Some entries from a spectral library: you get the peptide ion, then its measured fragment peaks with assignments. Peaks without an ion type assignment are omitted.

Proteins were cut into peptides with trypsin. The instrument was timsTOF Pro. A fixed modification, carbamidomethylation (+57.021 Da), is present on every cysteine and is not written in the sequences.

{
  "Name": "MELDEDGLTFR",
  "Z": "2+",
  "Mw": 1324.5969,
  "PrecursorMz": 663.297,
  "peak_list": {"245.072": [84, "int(DE)"], "261.086": [149, "b2+"], "374.172": [91, "b3+"], "423.229": [128, "y3+"], "489.196": [172, "b4+"], "593.335": [521, "y5+"], "654.300": [79, "prec-H2O++"], "708.358": [583, "y6+"], "820.377": [96, "y7-NH3+"], "837.403": [649, "y7+"], "934.404": [83, "y8-H2O+"], "952.424": [974, "y8+"], "1065.511": [1000, "y9+"], "1194.554": [103, "y10+"]}
}
Assignment confidence: 99%